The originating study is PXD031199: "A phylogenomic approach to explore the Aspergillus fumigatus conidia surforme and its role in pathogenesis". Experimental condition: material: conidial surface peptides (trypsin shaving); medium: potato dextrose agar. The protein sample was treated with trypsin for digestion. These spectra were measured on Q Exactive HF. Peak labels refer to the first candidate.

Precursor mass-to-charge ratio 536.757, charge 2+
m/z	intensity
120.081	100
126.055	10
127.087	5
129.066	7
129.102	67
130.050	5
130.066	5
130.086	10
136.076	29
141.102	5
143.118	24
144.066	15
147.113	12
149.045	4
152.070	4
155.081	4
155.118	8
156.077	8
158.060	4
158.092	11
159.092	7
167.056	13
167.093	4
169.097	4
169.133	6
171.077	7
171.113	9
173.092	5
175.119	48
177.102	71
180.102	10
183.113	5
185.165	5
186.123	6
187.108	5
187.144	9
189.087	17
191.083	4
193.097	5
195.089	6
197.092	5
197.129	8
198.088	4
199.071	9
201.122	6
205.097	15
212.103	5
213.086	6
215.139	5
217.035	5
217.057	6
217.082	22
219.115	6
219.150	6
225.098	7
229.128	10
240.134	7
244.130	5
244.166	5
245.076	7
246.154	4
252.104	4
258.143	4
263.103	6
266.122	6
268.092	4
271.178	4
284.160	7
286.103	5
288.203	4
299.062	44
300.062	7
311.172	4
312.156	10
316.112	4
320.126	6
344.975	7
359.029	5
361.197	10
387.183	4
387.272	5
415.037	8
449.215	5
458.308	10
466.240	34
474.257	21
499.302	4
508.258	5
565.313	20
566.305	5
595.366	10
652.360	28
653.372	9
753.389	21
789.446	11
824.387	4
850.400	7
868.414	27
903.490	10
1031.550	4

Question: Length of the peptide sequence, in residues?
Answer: Its length is 10 residues.

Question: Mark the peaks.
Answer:
175.12	y(1) +R
246.15	y(2) +A
466.24	y(4) +GY
565.31	y(5) +V
753.39	y(7) +TS
868.41	y(8) +D
205.10	b(2) +GF
320.13	b(3) +D
158.09	y(1)-NH3
229.13	y(2)-NH3
449.22	y(4)-NH3
850.40	y(8)-H2O
177.10	a(2)
244.13	int(SVG)
120.08	F immonium
136.08	Y immonium

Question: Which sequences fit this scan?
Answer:
#1 GFDTSVGYAR, very strong, 99%
Likely also present: DTIM(+15.99)VQNHGHAVLR, charge 3, m/z 536.28; its peaks: b(2) 217.08, y(2) 288.20, y(3) 387.27, y(4) 458.31, y(5) 595.37, y(7) 789.45, y(8) 903.49, y(9) 1031.55